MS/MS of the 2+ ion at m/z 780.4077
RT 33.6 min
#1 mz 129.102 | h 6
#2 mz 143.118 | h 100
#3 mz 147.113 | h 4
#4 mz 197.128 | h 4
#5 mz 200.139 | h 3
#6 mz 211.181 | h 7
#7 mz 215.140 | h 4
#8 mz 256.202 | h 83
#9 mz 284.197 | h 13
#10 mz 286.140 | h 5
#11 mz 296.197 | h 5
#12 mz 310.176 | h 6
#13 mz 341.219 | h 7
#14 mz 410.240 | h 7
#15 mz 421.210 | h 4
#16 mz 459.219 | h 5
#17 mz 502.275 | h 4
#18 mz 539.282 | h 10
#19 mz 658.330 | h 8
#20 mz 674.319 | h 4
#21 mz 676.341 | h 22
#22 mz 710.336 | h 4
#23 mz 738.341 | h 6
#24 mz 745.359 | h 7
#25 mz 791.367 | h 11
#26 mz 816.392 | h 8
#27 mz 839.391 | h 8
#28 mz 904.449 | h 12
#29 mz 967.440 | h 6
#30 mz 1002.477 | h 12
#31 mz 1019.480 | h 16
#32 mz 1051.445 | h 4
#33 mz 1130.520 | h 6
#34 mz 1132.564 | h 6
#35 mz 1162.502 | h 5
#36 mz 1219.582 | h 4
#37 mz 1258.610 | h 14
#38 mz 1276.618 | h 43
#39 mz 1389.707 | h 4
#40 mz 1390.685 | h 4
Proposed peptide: (cam)-LLGSIDIDHTQYK
Estimated probability: 0.80
Lower-ranked matches: none in contention
Neutral mass: 1558.801 Da
Fragment assignments: 147.113 y1, 310.176 y2, 539.282 y4, 676.341 y5, 791.367 y6, 904.449 y7, 1019.480 y8, 1132.564 y9, 1276.618 y11, 1389.707 y12, 284.197 b2, 341.219 b3, 129.102 y1-H2O, 421.210 y3-NH3, 658.330 y5-H2O, 1258.610 y11-H2O, 410.240 b4-H2O, 143.118 a1, 256.202 a2

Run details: The specimen is from Mus musculus. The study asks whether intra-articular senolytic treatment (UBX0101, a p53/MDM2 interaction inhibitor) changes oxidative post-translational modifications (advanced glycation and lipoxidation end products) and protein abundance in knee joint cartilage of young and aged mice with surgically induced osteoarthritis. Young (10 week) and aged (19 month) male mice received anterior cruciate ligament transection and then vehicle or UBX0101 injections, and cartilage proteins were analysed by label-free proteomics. The protein sample was treated with trypsin for digestion. Instrument = Q Exactive HF.